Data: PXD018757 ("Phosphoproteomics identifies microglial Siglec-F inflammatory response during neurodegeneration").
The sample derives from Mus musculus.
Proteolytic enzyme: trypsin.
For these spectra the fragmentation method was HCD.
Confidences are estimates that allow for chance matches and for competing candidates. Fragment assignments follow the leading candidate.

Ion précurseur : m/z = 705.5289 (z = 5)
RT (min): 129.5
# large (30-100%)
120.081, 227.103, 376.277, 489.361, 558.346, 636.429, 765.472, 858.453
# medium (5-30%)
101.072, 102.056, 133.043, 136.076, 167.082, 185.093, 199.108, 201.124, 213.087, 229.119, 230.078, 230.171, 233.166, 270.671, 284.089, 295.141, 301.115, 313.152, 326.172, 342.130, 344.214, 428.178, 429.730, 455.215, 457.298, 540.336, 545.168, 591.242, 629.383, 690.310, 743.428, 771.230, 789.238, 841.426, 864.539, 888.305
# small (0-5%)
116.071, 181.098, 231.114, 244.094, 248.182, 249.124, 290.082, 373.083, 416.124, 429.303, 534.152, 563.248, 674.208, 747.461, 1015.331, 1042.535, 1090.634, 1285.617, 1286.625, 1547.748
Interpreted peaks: y1 +K(+229.16) at 376.277, y2 +L at 489.361, y3 +F at 636.429, y4 +E at 765.472, y5 +V at 864.539, y7 +PE at 1090.634, b1 +(+229.16)-N at 344.214, b2 +L at 457.298, b3 +T at 558.346, b4 +A at 629.383, b5 +N at 743.428, b6 +D at 858.453, b8 +PS at 1042.535, b10 +QD at 1285.617, b12 +YV at 1547.748, y4-H2O at 747.461, b3-H2O at 540.336, b6-NH3 at 841.426, a2 at 429.303, PS-H2O internal at 167.082, PS internal at 185.093, PE-CO internal at 199.108, EV-CO internal at 201.124, DP internal at 213.087, PE internal at 227.103, EV internal at 229.119, ND internal at 230.078, QD internal at 244.094, C(+57.02)E internal at 290.082, PSQ-H2O internal at 295.141, AND internal at 301.115, PSQ internal at 313.152, PEV internal at 326.172, EDP internal at 342.130, DPSQ internal at 428.178, PEVE internal at 455.215, DC(+57.02)EE internal at 534.152, PSQDY internal at 591.242, PSQDYV internal at 690.310, imm. Q at 101.072, imm. E at 102.056, imm. F at 120.081, imm. C(cam) at 133.043, imm. Y at 136.076, cleaved tag at 230.171, b10 iso1 at 1286.625
Possible peptides:
  (+229.16)-NLTANDPSQDYVAS(+79.97)DC(+57.02)EEDPEVEFLK(+229.16) 80%
  (+229.16)-NLTANDPSQDY(+79.97)VASDC(+57.02)EEDPEVEFLK(+229.16) 10%
  (+229.16)-NLTANDPS(+79.97)QDYVASDC(+57.02)EEDPEVEFLK(+229.16) 5%
The site of the modification is ambiguous.